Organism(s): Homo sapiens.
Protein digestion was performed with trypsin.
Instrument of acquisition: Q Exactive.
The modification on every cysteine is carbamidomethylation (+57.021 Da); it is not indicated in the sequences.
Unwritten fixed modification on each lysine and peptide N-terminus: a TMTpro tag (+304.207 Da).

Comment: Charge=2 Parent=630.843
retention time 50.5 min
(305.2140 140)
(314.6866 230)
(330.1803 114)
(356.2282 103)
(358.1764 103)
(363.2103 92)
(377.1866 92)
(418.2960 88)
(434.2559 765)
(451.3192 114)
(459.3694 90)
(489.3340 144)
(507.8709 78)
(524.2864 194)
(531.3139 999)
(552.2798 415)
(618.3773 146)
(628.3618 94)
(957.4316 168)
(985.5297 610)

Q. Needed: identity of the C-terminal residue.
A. It is alanine (A).

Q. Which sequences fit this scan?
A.
1. EPPPPYVSA | 0.95

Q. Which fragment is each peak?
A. 305.2140: whole tag, 358.1764: PPY internal, 434.2559: b_1, 531.3139: b_2, 552.2798: PPPPY internal, 628.3618: b_3, 985.5297: b_6

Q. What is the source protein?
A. Lysosomal-associated transmembrane protein 4B (LAPTM4B, Q86VI4), residues 309 to 317.

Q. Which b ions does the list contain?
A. b1, b2, b3 and b6.

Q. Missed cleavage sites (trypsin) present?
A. Missed cleavages: none.